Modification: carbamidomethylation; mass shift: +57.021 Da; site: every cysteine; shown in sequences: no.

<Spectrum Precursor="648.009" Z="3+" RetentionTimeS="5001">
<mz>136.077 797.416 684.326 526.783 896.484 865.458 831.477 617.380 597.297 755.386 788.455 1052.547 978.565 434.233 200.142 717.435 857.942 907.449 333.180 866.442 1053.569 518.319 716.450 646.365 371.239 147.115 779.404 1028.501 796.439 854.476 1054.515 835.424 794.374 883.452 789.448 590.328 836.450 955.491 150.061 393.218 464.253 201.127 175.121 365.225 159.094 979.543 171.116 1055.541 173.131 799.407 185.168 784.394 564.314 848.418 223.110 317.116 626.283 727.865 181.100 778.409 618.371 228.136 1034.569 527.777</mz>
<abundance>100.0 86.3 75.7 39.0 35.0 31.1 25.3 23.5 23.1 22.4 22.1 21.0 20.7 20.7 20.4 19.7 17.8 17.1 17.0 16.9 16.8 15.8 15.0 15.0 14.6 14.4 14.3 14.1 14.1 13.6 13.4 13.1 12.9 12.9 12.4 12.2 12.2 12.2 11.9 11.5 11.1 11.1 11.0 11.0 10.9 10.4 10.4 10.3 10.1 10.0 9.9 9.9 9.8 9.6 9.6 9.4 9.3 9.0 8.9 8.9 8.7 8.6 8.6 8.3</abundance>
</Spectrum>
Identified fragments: 147.115 = y1 +K, 333.180 = y3 +GE, 434.233 = y4 +T, 597.297 = y5 +Y, 684.326 = y6 +S, 797.416 = y7 +I, 896.484 = y8 +V, 796.439 = b8, 883.452 = b9 +S, 393.218 = b4-NH3, 464.253 = b5-NH3, 564.314 = b6-H2O, 778.409 = b8-H2O, 779.404 = b8-NH3, 865.458 = b9-H2O, 866.442 = b9-NH3, 1028.501 = b10-H2O, 173.131 = int(TV-CO), 201.127 = int(TV), 136.077 = immonium Y
Leading candidate: QPAIATVDSYVISYTGEK
Chance of being right: 0.99
Modifications: none
Monoisotopic mass: 1940.9731 Da
Explained intensity: 46%
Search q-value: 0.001
From protein: Tenascin (TNC, P24821)
Position in protein: 1820-1837
Stretches of unproven order: Q1-D8, G16-E17

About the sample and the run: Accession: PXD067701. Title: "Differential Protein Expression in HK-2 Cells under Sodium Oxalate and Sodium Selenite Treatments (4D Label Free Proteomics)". Origin (species): Homo sapiens. Conditions of this sample: strain: HK-2; material: cells. Digestion protease: trypsin. Instrument: Q Exactive; fragmentation: HCD.